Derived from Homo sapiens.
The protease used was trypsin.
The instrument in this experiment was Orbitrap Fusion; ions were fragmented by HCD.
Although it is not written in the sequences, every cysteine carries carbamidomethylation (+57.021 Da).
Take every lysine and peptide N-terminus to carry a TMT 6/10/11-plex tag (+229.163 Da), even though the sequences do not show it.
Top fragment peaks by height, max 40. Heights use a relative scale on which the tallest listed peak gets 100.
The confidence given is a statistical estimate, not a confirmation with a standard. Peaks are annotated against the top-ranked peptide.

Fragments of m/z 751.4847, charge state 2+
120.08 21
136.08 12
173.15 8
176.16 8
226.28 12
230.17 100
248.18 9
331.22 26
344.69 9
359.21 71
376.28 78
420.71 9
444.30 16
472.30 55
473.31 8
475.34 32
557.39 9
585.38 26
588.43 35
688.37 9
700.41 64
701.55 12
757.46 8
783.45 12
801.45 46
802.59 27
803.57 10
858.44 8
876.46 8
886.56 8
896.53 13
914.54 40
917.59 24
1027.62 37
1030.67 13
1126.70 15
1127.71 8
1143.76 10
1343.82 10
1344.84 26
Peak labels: 230.17 = tag ion; 331.22 = a1; 359.21 = b1; 376.28 = y1; 444.30 = a2; 472.30 = b2; 475.34 = y2; 585.38 = b3; 588.43 = y3; 700.41 = b4; 783.45 = b5-H2O; 801.45 = b5; 896.53 = b6-H2O; 914.54 = b6; 917.59 = y6; 1027.62 = b7; 1030.67 = y7; 1126.70 = b8; 1143.76 = y8
Possible identities:
* ELIDTILVK (very strong)
Formula: C64[13C]8H126N12[15N]2O19 | Theoretical neutral mass: 1500.9533 Da | Mass error: +1.0 ppm | Explained intensity: 75% | Bond coverage: 8 of 8 | Order taken from the database: none